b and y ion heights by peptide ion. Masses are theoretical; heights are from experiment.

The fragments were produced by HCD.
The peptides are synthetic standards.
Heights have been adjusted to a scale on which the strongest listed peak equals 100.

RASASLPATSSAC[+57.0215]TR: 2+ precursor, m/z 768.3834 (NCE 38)
(175.119, 60) y1;(342.195, 13) b7^2+;(386.215, 12) b4;(428.238, 17) b9^2+;(473.247, 14) b5;(586.331, 48) b6;(754.421, 16) b8;(782.346, 15) y7;(950.436, 100) y9;(1063.520, 16) y10
(1100.569, 12) b12;(1150.552, 30) y11;(1308.621, 26) y13;(1379.658, 27) y14

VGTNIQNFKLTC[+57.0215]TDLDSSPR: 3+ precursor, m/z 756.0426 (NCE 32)
(157.097, 24) b2;(175.119, 12) y1;(258.145, 17) b3;(272.172, 16) y2;(359.204, 10) y3;(372.188, 15) b4;(446.236, 89) y4;(485.272, 16) b5;(561.263, 52) y5;(613.330, 8) b6
(674.347, 58) y6;(696.843, 25) y12^2+;(770.377, 16) y13^2+;(789.374, 45) y7;(827.399, 31) y14^2+;(890.421, 58) y8;(891.428, 47) y15^2+;(947.970, 20) y16^2+;(1004.991, 15) y17^2+;(1050.452, 51) y9
(1055.515, 6) y18^2+;(1084.026, 21) y19^2+;(1151.500, 100) y10;(1264.584, 67) y11;(1392.679, 20) y12;(1539.747, 10) y13;(1653.790, 6) y14

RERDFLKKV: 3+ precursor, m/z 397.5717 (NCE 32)
(118.086, 21) y1;(221.630, 3) b3^2+;(246.181, 10) y2;(279.143, 44) b4^2+;(286.151, 6) b2;(352.677, 15) b5^2+;(409.219, 11) b6^2+;(442.252, 3) b3;(473.267, 100) b7^2+;(537.314, 36) b8^2+
(557.279, 6) b4;(817.432, 5) b6